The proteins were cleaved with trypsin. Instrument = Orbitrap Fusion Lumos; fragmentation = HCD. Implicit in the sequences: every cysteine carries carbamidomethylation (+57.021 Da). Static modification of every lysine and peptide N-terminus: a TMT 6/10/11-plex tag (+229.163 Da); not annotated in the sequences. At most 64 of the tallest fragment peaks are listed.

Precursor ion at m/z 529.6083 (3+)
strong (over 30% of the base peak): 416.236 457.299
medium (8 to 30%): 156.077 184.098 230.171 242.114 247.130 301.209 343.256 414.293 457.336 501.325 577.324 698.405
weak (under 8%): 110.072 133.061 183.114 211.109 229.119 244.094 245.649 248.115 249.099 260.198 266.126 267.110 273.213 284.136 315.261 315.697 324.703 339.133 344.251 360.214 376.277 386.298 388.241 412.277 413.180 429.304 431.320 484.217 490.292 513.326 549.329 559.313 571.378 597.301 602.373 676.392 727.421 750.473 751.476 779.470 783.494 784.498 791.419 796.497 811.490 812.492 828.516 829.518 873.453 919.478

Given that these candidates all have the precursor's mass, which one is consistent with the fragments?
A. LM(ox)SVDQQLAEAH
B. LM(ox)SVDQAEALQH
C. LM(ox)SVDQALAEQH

Option C: LM(ox)SVDQALAEQH. In terms of matched b and y ions, the counts are 7 for A, 9 for B and 11 for C.

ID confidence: firm
Matched peaks: 110.072: Imm-H, 156.077: y1, 230.171: tag ion, 266.126: y2-H2O, 267.110: y2-NH3, 284.136: y2, 315.261: a1, 343.256: b1, 413.180: y3, 484.217: y4, 490.292: b2, 513.326: b3-CH4SO, 549.329: a3, 559.313: b3-H2O, 577.324: b3, 597.301: y5, 676.392: b4, 727.421: b5-CH4SO, 791.419: b5, 919.478: b6